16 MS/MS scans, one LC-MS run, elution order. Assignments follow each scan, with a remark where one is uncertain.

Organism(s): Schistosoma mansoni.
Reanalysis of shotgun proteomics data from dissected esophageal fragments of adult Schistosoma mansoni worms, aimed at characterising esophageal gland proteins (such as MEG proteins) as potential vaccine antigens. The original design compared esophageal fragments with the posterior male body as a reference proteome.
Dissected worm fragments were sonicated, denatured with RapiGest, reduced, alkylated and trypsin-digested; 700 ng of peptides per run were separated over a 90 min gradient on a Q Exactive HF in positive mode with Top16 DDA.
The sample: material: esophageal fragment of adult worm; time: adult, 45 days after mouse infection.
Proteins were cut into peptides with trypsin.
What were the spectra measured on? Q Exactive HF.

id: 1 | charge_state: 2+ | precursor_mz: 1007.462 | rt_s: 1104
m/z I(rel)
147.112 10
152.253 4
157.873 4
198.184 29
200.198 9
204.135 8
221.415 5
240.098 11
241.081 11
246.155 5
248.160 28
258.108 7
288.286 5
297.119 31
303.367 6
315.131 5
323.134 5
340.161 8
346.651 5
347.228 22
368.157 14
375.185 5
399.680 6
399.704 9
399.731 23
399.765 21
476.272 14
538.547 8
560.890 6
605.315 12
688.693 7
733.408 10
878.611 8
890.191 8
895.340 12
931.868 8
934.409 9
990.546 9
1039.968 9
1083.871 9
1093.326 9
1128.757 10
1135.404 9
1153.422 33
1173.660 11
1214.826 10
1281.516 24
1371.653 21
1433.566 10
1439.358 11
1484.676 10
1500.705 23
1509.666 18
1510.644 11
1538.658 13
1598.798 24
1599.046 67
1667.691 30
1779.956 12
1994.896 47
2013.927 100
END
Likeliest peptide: EQGAQETEEEKKEEVTK plus a sodium ion in place of a proton (+21.982 Da), site not determined
Conf.: very likely, 90%
Alternative assignments: none in contention
What each peak is: 2013.93 -> parent; 1153.42 -> b_10; 297.12 -> b_3-H2O; 1667.69 -> b_14; 248.16 -> y_2; 1281.52 -> b_11; 1500.71 -> y_12; 347.23 -> y_3; 1371.65 -> y_11; 476.27 -> y_4; 368.16 -> b_4-H2O; 1538.66 -> b_13; 605.32 -> y_5; 895.34 -> b_8; 240.10 -> b_2-H2O; 241.08 -> b_2-NH3; 733.41 -> y_6; 147.11 -> y_1; 934.41 -> b_16++; 1135.40 -> b_10-H2O; 990.55 -> y_8; 258.11 -> b_2; 315.13 -> b_3

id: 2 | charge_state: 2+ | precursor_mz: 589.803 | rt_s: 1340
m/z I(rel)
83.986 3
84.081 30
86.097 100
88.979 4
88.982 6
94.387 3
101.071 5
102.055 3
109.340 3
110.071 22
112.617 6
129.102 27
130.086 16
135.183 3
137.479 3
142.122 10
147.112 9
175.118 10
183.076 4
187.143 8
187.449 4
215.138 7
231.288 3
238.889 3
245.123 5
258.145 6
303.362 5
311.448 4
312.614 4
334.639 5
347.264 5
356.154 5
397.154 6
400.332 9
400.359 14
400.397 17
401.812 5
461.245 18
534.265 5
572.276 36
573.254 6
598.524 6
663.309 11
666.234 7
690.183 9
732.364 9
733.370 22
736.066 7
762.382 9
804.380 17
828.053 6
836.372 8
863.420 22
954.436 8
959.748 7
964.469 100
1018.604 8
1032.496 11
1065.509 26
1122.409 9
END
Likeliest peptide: ITTTVHEVEK, carrying a sodium ion in place of a proton (+21.982 Da) at an undetermined site
Conf.: very likely, 90%
Alternative assignments: none in contention
Protein match: LLGL domain-containing protein (A0A5K4FD99)
What each peak is: 86.10 -> immonium L/I; 964.47 -> y_8; 84.08 -> immonium K-NH3; 129.10 -> y_1-H2O; 1065.51 -> y_9; 863.42 -> y_7; 110.07 -> immonium H; 804.38 -> b_7; 130.09 -> y_1-NH3; 663.31 -> y_5; 1032.50 -> b_9; 762.38 -> y_6; 147.11 -> y_1; 187.14 -> a_2; 215.14 -> b_2; 258.15 -> y_2-H2O; 102.06 -> immonium E

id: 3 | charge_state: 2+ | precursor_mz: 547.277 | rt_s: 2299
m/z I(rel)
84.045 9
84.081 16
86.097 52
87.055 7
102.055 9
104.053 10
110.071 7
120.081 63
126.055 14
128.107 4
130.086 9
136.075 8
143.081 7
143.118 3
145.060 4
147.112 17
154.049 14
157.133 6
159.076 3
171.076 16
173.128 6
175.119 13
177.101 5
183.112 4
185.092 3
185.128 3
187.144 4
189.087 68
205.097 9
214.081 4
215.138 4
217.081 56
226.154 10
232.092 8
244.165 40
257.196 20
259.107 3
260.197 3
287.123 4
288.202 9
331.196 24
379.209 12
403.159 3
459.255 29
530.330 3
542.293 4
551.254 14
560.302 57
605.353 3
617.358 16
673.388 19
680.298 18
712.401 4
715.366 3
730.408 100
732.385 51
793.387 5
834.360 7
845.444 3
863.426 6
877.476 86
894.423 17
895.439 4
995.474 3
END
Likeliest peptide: SEFGLTGASPK
Conf.: likely, 75%
Alternative assignments: none in contention
What each peak is: 730.41 -> y_8; 877.48 -> y_9; 189.09 -> a_2; 120.08 -> immonium F; 560.30 -> y_6; 217.08 -> b_2; 86.10 -> immonium L/I; 244.17 -> y_2; 459.26 -> y_5; 331.20 -> y_3; 673.39 -> y_7; 147.11 -> y_1; 84.08 -> immonium K-NH3; 226.15 -> y_2-H2O; 84.05 -> immonium E-H2O; 205.10 -> internal-FG; 130.09 -> y_1-NH3; 102.06 -> immonium E; 177.10 -> internal-FG-CO; 542.29 -> y_6-H2O; 187.14 -> internal-LT-CO; 215.14 -> internal-LT; 712.40 -> y_8-H2O; 159.08 -> internal-TG; 403.16 -> b_4-H2O; 185.09 -> internal-SP

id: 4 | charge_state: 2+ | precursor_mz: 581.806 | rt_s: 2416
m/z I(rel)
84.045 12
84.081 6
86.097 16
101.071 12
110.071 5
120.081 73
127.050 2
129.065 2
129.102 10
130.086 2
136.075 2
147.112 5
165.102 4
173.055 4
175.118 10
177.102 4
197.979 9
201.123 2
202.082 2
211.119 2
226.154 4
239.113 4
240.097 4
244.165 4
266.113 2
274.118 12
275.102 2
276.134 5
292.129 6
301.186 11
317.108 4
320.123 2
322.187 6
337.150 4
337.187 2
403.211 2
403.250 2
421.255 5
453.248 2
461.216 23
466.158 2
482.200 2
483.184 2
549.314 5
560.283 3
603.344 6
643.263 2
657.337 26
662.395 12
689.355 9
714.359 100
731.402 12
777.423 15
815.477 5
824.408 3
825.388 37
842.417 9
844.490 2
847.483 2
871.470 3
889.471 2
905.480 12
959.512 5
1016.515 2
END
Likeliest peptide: QQQDLQVFR selected as M+1
Conf.: near certain, 99%
Alternative assignments: none in contention
Modifications: none
Monoisotopic mass: 1160.5938 Da
Explained intensity: 34%
Bonds covered: 7 of 8
What each peak is: 120.08 -> immonium F; 86.10 -> immonium L/I; 777.42 -> y_6; 84.05 -> immonium Q-NH3; 662.40 -> y_5; 905.48 -> y_7; 101.07 -> a_1; 175.12 -> y_1; 322.19 -> y_2; 549.31 -> y_4; 421.26 -> y_3; 240.10 -> b_2-NH3; 239.11 -> b_2-H2O; 1016.52 -> y_8-NH3; 483.18 -> b_4-NH3; 453.25 -> y_7++; 482.20 -> b_4-H2O

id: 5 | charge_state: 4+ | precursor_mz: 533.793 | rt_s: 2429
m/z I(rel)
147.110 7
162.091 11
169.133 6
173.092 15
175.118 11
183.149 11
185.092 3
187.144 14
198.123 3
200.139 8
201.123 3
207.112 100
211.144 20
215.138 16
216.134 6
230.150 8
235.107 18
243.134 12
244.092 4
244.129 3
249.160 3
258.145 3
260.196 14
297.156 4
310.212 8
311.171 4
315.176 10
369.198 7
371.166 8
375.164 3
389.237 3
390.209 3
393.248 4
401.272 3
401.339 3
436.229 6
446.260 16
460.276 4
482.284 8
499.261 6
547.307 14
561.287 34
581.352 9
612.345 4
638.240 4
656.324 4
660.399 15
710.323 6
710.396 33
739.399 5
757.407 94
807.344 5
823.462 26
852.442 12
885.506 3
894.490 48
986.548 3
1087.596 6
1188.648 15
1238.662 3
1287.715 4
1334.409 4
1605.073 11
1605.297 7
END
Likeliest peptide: SFNASKPLVTTTKPVN[Deamidated]GELK
Conf.: near certain, 99%
Alternative assignments: none in contention
Modifications: deamidation on N16
Monoisotopic mass: 2131.1525 Da
Explained intensity: 53%
Bonds covered: 12 of 19
Protein match: Erythrocyte membrane protein, putative (A0A5K4F7L8)
What each peak is: 207.11 -> a_2; 757.41 -> y_7; 561.29 -> y_5; 211.14 -> internal-PL; 235.11 -> b_2; 446.26 -> y_4; 215.14 -> internal-EL-CO; 1188.65 -> y_11; 260.20 -> y_2; 243.13 -> internal-EL; 183.15 -> internal-PL-CO; 230.15 -> internal-TK; 310.21 -> internal-PLV; 147.11 -> y_1; 216.13 -> internal-SK; 1087.60 -> y_10; 739.40 -> y_7-H2O; 1287.72 -> y_12; 986.55 -> y_9; 198.12 -> internal-SK-H2O; 389.24 -> y_3; 201.12 -> internal-VT; 885.51 -> y_8

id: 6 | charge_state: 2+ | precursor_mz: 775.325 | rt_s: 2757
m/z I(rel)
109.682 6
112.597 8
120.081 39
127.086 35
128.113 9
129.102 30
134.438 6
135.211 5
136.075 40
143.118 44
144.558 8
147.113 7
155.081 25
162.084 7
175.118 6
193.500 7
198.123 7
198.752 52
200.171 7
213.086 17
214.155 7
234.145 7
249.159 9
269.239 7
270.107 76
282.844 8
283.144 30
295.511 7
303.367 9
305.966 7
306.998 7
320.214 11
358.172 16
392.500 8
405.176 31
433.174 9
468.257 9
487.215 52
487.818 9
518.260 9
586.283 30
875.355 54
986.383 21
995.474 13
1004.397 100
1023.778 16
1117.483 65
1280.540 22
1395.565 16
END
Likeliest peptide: GPDYLEC[Carbamidomethyl]EVEN[Ammonia-loss]GGK
Conf.: likely, 70%
Alternative assignments: none in contention
What each peak is: 1004.40 -> y_9; 270.11 -> b_3; 1117.48 -> y_10; 875.36 -> y_8; 487.22 -> y_5; 136.08 -> immonium Y; 127.09 -> a_2; 405.18 -> a_4; 586.28 -> y_6; 129.10 -> y_1-H2O; 155.08 -> b_2; 1280.54 -> y_11; 986.38 -> y_9-H2O; 213.09 -> internal-PD; 1395.57 -> y_12; 358.17 -> y_4; 433.17 -> b_4; 147.11 -> y_1

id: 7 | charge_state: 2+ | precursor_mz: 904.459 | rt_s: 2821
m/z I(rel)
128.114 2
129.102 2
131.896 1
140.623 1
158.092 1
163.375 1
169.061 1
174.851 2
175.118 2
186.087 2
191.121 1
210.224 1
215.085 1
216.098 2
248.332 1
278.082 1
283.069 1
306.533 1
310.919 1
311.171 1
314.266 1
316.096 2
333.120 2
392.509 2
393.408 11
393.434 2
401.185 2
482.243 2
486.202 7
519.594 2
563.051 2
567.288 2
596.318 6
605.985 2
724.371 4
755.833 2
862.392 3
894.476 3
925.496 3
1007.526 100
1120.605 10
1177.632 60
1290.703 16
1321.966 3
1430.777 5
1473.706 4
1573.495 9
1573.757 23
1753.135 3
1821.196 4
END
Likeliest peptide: GQQGM[Oxidation]IGLP[Oxidation]GIQGPP[Oxidation]GPR
Conf.: likely, 65%
Alternative assignments: none in contention
What each peak is: 1007.53 -> y_10; 1177.63 -> y_12; 1290.70 -> y_13; 1120.61 -> y_11; 596.32 -> y_6; 1430.78 -> y_15-CH4SO; 724.37 -> y_7; 894.48 -> y_9; 186.09 -> b_2; 567.29 -> b_6-CH4SO; 333.12 -> internal-QGM[Oxidation]; 175.12 -> y_1; 158.09 -> a_2; 169.06 -> b_2-NH3

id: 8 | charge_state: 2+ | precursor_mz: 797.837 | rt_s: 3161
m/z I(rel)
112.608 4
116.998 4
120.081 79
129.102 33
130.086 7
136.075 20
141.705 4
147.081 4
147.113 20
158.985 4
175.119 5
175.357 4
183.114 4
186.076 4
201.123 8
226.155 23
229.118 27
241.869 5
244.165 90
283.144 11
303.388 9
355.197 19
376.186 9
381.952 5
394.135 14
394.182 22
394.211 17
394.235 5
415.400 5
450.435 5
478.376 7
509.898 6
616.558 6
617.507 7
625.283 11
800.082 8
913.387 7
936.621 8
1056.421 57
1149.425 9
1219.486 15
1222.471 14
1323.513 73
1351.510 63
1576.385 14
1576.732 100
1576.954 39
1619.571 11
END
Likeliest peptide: LDFYGDVC[Carbamidomethyl]TEEPK and a sodium ion in place of a proton (+21.982 Da), position not fixed by the fragments
Conf.: very likely, 90%
Alternative assignments: none in contention
Protein match: Hsp90 co-chaperone (Tebp), putative (A0A3Q0KHL3)
What each peak is: 244.17 -> y_2; 120.08 -> immonium F; 1323.51 -> a_11; 1351.51 -> b_11; 1056.42 -> y_9; 129.10 -> y_1-H2O; 229.12 -> b_2; 226.16 -> y_2-H2O; 147.11 -> y_1; 136.08 -> immonium Y; 355.20 -> y_3-H2O; 1219.49 -> y_10; 1222.47 -> b_10; 625.28 -> y_5; 376.19 -> b_3; 201.12 -> a_2; 130.09 -> y_1-NH3

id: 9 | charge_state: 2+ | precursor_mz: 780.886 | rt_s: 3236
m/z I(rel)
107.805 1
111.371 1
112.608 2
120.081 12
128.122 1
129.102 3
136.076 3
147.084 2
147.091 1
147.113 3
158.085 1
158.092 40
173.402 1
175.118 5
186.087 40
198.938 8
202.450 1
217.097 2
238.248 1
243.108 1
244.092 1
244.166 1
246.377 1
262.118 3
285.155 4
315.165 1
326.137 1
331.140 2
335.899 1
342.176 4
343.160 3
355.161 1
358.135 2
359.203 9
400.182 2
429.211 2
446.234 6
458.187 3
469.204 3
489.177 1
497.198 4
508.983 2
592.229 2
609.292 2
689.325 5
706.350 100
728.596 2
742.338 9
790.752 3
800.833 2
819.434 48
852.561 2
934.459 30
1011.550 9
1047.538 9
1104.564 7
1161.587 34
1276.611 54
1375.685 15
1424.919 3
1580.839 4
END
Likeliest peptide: [Carbamidomethyl]-GAVDGGLDIPYSPSR
Conf.: likely, 70%
Alternative assignments: none in contention
What each peak is: 706.35 -> y_6; 1276.61 -> y_12; 819.43 -> y_7; 186.09 -> b_2; 158.09 -> a_2; 1161.59 -> y_11; 934.46 -> y_8; 1375.69 -> y_13; 359.20 -> y_3; 742.34 -> b_8; 1047.54 -> y_9; 1104.56 -> y_10; 446.23 -> y_4; 175.12 -> y_1; 689.33 -> y_6-NH3; 285.16 -> b_3; 342.18 -> y_3-NH3; 343.16 -> internal-AVDG; 136.08 -> immonium Y; 429.21 -> y_4-NH3; 609.29 -> y_5; 400.18 -> b_4

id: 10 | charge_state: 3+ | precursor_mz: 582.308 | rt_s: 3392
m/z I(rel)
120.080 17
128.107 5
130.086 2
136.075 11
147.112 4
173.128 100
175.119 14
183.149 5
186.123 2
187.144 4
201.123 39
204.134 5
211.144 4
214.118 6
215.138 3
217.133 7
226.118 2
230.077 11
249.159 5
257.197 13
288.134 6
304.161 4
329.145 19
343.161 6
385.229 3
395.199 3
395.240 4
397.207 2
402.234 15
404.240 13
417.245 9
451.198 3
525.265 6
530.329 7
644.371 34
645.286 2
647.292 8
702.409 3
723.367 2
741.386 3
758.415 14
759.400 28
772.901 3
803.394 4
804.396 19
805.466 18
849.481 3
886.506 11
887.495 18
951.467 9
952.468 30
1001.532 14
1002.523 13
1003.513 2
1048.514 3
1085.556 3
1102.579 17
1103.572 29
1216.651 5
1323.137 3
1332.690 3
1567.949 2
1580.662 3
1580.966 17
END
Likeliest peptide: SLVNDLTDKN[Deamidated]NLLER
Conf.: likely, 80%
Alternative assignments: SLVN[Deamidated]DLTDKNNLLER [long shot, 10%]
The site of the modification is ambiguous.
What each peak is for the first candidate: 173.13 -> a_2; 201.12 -> b_2; 644.37 -> y_5; 1103.57 -> y_9; 759.40 -> y_6; 329.15 -> internal-VND; 887.50 -> y_7; 175.12 -> y_1; 1002.52 -> y_8; 230.08 -> internal-ND; 417.25 -> y_3; 530.33 -> y_4; 343.16 -> internal-NDL; 214.12 -> internal-VN; 1216.65 -> y_10; 187.14 -> internal-LT-CO; 304.16 -> y_2; 215.14 -> internal-LT; 772.90 -> y_13++; 741.39 -> y_6-H2O; 1085.56 -> y_9-H2O; 397.21 -> b_4-NH3; 186.12 -> internal-VN-CO; 723.37 -> y_12++

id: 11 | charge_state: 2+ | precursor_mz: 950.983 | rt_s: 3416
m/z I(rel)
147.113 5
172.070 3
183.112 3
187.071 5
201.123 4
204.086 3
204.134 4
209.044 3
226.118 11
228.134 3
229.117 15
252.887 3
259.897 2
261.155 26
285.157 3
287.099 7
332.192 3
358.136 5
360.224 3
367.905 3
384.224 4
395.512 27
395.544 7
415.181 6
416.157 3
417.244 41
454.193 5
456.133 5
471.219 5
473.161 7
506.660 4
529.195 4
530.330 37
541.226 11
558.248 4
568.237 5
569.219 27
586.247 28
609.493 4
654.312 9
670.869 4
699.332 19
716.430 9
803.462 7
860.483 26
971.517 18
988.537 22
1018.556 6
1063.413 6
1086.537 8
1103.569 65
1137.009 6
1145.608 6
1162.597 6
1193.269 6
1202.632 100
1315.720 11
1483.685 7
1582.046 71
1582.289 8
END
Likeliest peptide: IDAN[Deamidated]GNIVDQGSSVLGVNK
Conf.: very likely, 95%
Alternative assignments: none in contention
Modifications: deamidation on N4
Monoisotopic mass: 1899.9538 Da
Explained intensity: 68%
Bonds covered: 14 of 18
What each peak is: 1202.63 -> y_12; 1103.57 -> y_11; 417.24 -> y_4; 530.33 -> y_5; 586.25 -> b_6; 569.22 -> b_6-NH3; 860.48 -> y_9; 261.16 -> y_2; 988.54 -> y_10; 699.33 -> b_7; 971.52 -> y_10-NH3; 229.12 -> b_2; 1315.72 -> y_13; 716.43 -> y_7; 1086.54 -> y_11-NH3; 803.46 -> y_8; 287.10 -> internal-N[Deamidated]GN; 415.18 -> b_4; 187.07 -> internal-DA; 568.24 -> b_6-H2O; 454.19 -> b_5-H2O; 147.11 -> y_1; 358.14 -> internal-AN[Deamidated]GN; 201.12 -> a_2; 384.22 -> internal-GNIV; 558.25 -> a_6; 172.07 -> internal-GN; 285.16 -> internal-GNI; 360.22 -> y_3; 228.13 -> internal-NI

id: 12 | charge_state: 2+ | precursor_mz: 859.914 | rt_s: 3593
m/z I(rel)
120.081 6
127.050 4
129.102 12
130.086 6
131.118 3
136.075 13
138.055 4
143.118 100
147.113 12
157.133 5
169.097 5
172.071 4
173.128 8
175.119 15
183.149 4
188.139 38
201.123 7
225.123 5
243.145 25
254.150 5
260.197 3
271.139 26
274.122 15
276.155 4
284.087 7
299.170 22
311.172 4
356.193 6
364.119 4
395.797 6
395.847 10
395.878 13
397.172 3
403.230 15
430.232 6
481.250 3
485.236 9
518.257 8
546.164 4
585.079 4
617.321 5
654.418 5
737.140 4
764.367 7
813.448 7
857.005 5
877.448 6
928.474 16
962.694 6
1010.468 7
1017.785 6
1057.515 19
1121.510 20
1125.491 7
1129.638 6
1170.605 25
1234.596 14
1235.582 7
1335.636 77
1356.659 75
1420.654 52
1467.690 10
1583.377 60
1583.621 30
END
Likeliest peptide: [Carbamidomethyl]-LQGELEDLM[Oxidation]VDVER
Conf.: likely, 70%
Alternative assignments: none in contention
What each peak is: 143.12 -> a_1; 1356.66 -> y_12-CH4SO; 1420.65 -> y_12; 1170.61 -> y_10-CH4SO; 299.17 -> b_2; 1121.51 -> y_9; 1057.52 -> y_9-CH4SO; 928.47 -> y_8-CH4SO; 403.23 -> y_3; 175.12 -> y_1; 1234.60 -> y_10; 485.24 -> b_4; 518.26 -> y_4; 813.45 -> y_7-CH4SO; 764.37 -> y_6; 877.45 -> y_7; 356.19 -> b_3; 617.32 -> y_5

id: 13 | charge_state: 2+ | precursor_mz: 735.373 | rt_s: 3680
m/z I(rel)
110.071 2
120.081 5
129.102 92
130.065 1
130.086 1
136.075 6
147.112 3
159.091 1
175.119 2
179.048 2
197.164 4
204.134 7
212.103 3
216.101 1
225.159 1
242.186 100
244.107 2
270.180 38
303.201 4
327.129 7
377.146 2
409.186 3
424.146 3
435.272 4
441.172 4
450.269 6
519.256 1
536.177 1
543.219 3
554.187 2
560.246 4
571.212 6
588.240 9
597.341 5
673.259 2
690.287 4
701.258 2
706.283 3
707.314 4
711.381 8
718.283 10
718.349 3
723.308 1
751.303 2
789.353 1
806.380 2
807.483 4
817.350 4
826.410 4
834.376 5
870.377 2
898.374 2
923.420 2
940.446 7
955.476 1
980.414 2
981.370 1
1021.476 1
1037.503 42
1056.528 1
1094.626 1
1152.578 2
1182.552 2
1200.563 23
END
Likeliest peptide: [Carbamidomethyl]-VLYPNDNFFVGK
Conf.: likely, 65%
Alternative assignments: none in contention
What each peak is: 242.19 -> a_2; 129.10 -> a_1; 1037.50 -> y_9; 270.18 -> b_2; 1200.56 -> y_10; 588.24 -> internal-PNDNF; 711.38 -> y_6; 327.13 -> internal-PND; 940.45 -> y_8; 204.13 -> y_2; 450.27 -> y_4; 136.08 -> immonium Y; 597.34 -> y_5; 120.08 -> immonium F; 826.41 -> y_7; 303.20 -> y_3; 441.17 -> internal-PNDN; 409.19 -> internal-NFF; 147.11 -> y_1; 212.10 -> internal-PN; 1182.55 -> y_10-H2O; 923.42 -> y_8-NH3; 377.15 -> internal-DNF; 130.09 -> y_1-NH3; 519.26 -> y_9++

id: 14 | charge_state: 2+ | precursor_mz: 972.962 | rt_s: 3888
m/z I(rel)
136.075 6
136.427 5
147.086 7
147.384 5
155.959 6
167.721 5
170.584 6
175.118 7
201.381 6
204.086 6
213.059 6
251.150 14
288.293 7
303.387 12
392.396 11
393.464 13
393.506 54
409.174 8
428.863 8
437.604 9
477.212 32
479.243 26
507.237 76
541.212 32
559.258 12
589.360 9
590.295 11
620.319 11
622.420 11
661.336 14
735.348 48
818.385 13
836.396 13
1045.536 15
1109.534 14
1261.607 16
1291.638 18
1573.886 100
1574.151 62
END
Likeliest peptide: C[Pyro-carbamidomethyl]IIHLDTPSTVAISC[Carbamidomethyl]M[Oxidation]K
Conf.: long shot, 35%
Alternative assignments: none in contention
What each peak is: 507.24 -> b_4; 735.35 -> b_6; 477.21 -> y_4-CH4SO; 541.21 -> y_4; 479.24 -> a_4; 1291.64 -> b_12; 1261.61 -> y_12-CH4SO; 1045.54 -> y_10-CH4SO; 1109.53 -> y_10; 661.34 -> y_6-CH4SO; 818.39 -> b_7-H2O; 836.40 -> b_7; 620.32 -> b_5; 590.30 -> y_5-CH4SO

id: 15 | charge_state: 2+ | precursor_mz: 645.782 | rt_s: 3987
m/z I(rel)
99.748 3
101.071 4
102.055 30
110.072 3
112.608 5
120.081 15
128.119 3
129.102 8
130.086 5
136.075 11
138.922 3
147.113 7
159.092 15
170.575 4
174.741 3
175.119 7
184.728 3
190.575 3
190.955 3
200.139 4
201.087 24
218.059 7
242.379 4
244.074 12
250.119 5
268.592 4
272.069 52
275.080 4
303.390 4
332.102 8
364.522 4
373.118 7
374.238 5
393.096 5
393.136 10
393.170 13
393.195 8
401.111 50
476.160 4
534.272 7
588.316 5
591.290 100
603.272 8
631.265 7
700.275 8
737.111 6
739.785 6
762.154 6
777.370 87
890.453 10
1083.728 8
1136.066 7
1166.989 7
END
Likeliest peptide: C[Pyro-carbamidomethyl]GAELWGC[Carbamidomethyl]NIK
Conf.: likely, 70%
Alternative assignments: none in contention
What each peak is: 591.29 -> y_5; 777.37 -> y_6; 272.07 -> b_3; 401.11 -> b_4; 102.06 -> immonium E; 201.09 -> internal-AE; 159.09 -> immonium W; 244.07 -> a_3; 890.45 -> y_7; 129.10 -> y_1-H2O; 700.28 -> b_6; 332.10 -> internal-GC[Carbamidomethyl]N; 373.12 -> a_4; 218.06 -> internal-GC[Carbamidomethyl]; 147.11 -> y_1; 534.27 -> y_4; 374.24 -> y_3; 130.09 -> y_1-NH3; 275.08 -> internal-C[Carbamidomethyl]N

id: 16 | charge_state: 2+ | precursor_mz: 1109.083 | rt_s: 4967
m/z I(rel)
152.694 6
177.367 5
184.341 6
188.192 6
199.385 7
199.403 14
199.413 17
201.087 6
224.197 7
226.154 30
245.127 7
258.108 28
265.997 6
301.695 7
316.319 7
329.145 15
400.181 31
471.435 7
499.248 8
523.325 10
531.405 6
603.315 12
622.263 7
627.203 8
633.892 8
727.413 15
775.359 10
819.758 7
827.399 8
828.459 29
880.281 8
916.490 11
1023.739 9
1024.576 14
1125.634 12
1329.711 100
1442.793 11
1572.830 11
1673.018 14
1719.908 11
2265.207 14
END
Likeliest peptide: AGEAAVFEIPFVASPKPTVTW
Conf.: very likely, 90%
Alternative assignments: none in contention
Modifications: none
Monoisotopic mass: 2216.1518 Da
Explained intensity: 54%
Bonds covered: 8 of 20
What each peak is: 1329.71 -> y_12; 400.18 -> b_5; 226.15 -> internal-PK; 828.46 -> y_7; 258.11 -> b_3; 329.15 -> b_4; 603.32 -> y_5; 1442.79 -> y_13; 523.33 -> internal-PKPTV; 775.36 -> b_8; 499.25 -> b_6; 245.13 -> internal-PF; 201.09 -> internal-EA